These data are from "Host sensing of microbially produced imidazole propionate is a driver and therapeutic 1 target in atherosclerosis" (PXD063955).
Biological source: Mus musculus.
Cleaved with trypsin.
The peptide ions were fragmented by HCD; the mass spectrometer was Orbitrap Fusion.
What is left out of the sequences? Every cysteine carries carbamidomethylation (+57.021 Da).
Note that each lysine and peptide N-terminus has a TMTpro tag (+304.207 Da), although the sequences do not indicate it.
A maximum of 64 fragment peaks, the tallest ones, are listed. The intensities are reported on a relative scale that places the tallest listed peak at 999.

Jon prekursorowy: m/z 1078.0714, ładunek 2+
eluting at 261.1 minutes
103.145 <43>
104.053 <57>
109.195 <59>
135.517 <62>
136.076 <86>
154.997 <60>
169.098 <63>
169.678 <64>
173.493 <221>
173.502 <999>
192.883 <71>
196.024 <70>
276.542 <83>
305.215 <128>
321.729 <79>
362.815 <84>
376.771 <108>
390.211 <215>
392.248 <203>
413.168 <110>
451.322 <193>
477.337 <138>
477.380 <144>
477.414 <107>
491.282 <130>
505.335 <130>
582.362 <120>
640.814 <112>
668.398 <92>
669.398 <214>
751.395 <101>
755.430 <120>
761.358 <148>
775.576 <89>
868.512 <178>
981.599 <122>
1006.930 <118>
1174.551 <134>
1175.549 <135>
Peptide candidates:
1. SIYSLILGQDNAADQSR	0.99
Elemental formula: C86[13C]7H152N24[15N]2O32; Calculated monoisotopic mass: 2154.1242 Da; Explained intensity: 34%; Bonds covered: 8 of 16; Protein: ER membrane protein complex subunit 3 (Emc3, Q99KI3); Location: 181-197; Taxon: Mus musculus
Labelled peaks:
- 390.211: y3
- 761.358: y7
- 1174.551: y11
- 392.248: b1
- 505.335: b2
- 668.398: b3
- 755.430: b4
- 868.512: b5
- 981.599: b6
- 477.337: a2
- 136.076: immonium Y
- 305.215: intact tag
- 1175.549: y11 isotope